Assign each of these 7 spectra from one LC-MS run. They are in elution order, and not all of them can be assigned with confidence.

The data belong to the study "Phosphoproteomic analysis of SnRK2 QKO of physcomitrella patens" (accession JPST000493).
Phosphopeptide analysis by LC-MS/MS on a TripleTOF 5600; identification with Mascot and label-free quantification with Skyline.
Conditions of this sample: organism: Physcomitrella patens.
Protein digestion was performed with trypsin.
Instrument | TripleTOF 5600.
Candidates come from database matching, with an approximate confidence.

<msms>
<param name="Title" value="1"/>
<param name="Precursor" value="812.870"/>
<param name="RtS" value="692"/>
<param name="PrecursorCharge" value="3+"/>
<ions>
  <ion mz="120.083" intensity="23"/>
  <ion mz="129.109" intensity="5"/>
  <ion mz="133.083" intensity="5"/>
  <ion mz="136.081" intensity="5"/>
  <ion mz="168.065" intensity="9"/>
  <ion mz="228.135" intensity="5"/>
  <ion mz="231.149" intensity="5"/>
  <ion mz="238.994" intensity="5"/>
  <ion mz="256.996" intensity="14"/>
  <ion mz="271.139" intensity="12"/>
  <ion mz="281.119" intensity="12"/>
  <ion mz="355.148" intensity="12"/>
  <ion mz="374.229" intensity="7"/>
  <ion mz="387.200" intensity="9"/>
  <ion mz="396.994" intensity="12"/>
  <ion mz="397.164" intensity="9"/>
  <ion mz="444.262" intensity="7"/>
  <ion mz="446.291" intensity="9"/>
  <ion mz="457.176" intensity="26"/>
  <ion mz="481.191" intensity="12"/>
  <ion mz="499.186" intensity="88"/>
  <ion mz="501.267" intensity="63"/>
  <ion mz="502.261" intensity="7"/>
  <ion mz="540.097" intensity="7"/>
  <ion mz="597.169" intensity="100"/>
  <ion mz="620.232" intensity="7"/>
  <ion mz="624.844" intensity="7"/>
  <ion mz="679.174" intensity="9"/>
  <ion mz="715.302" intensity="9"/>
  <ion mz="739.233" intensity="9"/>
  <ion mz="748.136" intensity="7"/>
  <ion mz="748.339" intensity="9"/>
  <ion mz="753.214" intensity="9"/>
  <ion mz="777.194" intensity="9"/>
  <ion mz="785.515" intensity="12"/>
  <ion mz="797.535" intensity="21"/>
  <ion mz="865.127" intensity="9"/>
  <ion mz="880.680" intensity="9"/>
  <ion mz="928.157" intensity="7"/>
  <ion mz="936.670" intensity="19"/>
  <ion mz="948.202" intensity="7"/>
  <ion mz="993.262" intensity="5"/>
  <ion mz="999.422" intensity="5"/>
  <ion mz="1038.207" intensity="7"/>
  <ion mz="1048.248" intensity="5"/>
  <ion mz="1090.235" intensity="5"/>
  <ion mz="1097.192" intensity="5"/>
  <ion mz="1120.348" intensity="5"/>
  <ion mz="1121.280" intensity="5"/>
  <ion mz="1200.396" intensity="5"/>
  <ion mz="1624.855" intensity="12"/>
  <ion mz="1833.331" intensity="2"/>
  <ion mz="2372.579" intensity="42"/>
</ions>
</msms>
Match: no peptide assigned

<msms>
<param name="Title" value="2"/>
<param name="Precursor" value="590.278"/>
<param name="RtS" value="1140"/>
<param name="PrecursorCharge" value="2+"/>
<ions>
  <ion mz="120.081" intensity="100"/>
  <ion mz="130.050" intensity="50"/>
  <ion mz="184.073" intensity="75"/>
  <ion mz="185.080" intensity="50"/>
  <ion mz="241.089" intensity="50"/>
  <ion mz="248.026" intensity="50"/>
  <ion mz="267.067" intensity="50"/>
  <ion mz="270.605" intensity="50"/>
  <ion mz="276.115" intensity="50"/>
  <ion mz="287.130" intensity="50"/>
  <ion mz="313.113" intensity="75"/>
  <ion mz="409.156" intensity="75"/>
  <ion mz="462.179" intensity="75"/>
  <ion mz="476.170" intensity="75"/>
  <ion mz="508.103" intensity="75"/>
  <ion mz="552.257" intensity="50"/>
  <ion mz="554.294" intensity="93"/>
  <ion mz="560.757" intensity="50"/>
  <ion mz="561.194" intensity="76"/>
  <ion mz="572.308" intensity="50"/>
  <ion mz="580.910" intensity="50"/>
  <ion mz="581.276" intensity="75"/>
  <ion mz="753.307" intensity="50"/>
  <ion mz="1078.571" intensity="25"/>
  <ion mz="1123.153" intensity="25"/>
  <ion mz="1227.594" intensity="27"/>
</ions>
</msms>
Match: no peptide assigned

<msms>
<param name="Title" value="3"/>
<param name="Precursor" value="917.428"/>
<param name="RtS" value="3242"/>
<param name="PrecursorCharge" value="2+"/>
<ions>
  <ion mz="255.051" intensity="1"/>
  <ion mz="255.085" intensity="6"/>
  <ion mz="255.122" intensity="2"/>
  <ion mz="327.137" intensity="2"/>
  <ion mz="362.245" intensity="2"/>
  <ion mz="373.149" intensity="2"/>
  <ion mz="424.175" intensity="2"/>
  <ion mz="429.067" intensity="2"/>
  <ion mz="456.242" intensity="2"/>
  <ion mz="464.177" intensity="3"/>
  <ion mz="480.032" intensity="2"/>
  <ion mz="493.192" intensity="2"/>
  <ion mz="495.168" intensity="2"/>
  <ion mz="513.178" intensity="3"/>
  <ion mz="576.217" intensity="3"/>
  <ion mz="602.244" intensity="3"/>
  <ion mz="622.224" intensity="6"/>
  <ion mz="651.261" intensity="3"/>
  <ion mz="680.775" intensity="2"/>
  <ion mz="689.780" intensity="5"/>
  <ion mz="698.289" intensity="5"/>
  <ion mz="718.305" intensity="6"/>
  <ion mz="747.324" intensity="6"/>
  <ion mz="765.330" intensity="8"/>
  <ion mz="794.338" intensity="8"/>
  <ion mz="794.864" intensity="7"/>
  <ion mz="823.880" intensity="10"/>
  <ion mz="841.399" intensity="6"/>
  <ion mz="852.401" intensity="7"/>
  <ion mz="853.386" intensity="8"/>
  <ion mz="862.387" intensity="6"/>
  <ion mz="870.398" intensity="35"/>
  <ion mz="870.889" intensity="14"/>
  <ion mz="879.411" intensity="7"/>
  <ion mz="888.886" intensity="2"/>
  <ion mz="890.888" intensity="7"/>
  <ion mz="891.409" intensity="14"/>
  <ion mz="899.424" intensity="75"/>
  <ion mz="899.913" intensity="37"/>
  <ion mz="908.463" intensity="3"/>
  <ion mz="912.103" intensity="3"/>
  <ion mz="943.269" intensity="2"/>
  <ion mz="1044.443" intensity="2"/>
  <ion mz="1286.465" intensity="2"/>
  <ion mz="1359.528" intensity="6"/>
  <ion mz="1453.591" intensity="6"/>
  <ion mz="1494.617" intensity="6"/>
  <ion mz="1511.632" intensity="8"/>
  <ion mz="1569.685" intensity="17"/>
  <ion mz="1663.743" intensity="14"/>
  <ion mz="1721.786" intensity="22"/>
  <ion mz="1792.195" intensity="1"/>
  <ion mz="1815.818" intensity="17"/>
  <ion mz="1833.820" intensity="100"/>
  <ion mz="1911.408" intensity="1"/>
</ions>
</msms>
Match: unknown

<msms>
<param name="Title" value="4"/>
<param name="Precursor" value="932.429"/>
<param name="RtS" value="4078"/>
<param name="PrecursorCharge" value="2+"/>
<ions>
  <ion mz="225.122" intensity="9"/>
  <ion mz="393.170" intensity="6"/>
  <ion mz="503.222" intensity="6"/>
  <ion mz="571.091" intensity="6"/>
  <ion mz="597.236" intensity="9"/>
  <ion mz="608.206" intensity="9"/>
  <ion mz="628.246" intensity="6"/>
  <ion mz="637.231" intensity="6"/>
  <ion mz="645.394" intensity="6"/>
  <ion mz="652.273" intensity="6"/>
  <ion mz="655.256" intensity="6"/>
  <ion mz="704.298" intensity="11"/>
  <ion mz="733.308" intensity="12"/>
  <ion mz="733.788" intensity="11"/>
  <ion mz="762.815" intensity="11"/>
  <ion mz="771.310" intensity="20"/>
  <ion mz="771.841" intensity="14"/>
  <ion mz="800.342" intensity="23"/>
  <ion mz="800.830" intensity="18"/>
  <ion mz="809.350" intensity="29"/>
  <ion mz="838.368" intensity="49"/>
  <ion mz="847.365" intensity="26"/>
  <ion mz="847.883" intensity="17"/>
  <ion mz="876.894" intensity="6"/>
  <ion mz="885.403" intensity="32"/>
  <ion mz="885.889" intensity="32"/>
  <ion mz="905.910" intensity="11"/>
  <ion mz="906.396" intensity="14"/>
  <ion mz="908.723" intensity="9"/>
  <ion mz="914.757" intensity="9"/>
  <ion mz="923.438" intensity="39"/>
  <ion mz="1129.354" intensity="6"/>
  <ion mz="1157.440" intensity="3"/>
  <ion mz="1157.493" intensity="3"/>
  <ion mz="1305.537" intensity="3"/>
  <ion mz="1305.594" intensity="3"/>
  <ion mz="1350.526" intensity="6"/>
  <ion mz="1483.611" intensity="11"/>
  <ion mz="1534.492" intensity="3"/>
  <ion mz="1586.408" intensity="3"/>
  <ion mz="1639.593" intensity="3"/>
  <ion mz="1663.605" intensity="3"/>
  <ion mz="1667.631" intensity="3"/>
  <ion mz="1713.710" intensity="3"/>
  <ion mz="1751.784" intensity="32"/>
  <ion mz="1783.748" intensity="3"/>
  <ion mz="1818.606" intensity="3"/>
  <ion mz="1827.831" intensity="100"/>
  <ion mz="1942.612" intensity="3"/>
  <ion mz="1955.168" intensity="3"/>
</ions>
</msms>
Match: unassigned

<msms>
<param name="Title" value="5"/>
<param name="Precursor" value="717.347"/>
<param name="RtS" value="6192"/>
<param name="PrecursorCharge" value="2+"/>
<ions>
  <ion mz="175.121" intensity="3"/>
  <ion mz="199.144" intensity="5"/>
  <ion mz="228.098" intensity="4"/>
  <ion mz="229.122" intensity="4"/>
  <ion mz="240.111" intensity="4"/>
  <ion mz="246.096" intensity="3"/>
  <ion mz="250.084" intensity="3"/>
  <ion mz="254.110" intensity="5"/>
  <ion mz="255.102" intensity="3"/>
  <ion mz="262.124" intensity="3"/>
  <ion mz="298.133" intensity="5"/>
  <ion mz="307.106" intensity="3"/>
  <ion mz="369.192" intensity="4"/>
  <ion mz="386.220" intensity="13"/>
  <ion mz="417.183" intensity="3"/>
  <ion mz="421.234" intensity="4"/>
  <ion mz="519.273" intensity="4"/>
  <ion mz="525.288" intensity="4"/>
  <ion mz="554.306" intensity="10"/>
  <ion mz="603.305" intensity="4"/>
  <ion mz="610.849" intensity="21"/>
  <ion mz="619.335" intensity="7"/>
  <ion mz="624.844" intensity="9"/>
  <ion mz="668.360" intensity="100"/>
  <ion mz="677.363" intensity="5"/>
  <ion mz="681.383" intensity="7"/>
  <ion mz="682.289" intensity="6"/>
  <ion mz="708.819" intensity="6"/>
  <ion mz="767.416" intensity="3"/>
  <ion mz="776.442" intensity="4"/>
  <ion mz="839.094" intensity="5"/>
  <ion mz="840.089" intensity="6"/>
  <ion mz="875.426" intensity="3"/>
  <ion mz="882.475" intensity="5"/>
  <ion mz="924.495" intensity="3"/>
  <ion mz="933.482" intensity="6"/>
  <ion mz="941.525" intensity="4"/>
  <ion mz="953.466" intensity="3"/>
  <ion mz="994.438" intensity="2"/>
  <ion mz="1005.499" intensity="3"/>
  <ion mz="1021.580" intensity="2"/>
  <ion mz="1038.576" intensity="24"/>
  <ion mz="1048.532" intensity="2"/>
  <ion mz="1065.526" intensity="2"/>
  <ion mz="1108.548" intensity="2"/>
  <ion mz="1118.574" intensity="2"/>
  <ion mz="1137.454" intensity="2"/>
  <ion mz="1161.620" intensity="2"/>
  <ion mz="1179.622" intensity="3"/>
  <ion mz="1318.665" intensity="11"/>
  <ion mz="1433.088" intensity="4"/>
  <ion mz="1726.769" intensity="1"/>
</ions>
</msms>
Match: DLS(ph)PSGVGVRPNR (85%)
Identified fragments: 175.121 (y1 +R) | 386.220 (y3 +PN) | 941.525 (y9) | 1038.576 (y10 +P) | 603.305 (y11^2+ +S(ph)) | 1318.665 (y12 +L) | 229.122 (b2 +DL) | 369.192 (y3-NH3) | 525.288 (y4-NH3) | 681.383 (y6-NH3) | 924.495 (y9-NH3) | 1021.580 (y10-NH3) | 554.306 (y11-H3PO4^2+) | 610.849 (y12-H3PO4^2+) | 1161.620 (b12-H3PO4) | 668.360 (p-H3PO4^2+)

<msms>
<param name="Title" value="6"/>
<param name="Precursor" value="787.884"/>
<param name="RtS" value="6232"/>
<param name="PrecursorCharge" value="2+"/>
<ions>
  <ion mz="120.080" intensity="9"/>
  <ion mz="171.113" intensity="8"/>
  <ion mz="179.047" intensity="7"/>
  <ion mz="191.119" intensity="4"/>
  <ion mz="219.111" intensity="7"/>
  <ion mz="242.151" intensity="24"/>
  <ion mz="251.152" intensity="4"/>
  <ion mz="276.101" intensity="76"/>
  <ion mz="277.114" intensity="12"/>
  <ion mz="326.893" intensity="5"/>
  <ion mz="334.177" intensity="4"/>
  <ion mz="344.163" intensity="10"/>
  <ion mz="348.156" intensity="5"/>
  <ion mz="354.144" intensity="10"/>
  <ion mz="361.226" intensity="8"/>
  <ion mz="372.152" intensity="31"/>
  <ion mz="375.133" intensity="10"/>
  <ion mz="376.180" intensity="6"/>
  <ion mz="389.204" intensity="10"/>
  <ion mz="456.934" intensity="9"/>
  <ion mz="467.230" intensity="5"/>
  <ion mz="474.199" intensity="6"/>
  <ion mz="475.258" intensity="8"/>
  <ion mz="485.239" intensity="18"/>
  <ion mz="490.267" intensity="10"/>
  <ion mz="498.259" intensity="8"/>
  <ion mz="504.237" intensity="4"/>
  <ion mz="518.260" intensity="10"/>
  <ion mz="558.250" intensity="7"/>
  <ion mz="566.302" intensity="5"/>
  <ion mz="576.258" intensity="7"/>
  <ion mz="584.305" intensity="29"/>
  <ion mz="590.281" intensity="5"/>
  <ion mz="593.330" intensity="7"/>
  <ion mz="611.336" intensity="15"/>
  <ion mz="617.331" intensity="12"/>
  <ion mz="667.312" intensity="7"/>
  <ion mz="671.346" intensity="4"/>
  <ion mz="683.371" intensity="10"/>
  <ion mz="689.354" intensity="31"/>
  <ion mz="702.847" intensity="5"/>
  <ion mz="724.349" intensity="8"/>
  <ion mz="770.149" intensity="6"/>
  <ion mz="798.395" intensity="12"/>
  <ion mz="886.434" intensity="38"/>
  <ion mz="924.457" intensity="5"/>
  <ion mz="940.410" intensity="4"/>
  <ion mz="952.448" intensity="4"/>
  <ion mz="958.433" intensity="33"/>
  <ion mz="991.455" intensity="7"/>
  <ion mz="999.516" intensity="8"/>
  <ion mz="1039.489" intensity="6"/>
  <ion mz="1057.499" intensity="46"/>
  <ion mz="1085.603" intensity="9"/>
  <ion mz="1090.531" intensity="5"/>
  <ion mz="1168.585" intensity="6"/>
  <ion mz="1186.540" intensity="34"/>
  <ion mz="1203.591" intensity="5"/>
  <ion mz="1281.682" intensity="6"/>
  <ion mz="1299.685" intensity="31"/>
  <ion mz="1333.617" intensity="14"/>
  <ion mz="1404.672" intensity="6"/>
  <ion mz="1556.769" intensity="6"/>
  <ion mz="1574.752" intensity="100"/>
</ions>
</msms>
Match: no peptide assigned

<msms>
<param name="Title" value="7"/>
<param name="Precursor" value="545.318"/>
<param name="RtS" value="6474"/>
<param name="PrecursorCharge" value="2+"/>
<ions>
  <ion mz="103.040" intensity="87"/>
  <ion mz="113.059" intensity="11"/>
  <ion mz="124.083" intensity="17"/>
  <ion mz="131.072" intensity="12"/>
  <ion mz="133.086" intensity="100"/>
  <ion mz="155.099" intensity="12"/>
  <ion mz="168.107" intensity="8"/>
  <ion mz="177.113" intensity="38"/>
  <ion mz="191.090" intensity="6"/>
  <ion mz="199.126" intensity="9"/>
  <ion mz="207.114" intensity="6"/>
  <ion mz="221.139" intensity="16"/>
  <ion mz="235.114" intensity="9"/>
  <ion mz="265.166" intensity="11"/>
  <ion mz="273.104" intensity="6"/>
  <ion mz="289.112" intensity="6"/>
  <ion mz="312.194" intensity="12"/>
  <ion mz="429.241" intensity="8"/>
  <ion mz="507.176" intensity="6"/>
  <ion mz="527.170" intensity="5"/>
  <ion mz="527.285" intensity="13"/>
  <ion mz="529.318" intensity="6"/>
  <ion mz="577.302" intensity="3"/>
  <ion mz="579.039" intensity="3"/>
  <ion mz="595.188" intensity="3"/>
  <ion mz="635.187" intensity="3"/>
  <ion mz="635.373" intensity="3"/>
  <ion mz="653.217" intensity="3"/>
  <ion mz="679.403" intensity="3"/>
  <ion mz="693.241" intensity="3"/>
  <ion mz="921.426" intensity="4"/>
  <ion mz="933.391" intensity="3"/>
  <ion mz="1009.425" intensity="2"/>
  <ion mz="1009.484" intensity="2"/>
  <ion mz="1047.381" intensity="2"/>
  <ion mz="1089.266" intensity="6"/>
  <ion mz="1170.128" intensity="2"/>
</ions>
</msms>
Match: no peptide assigned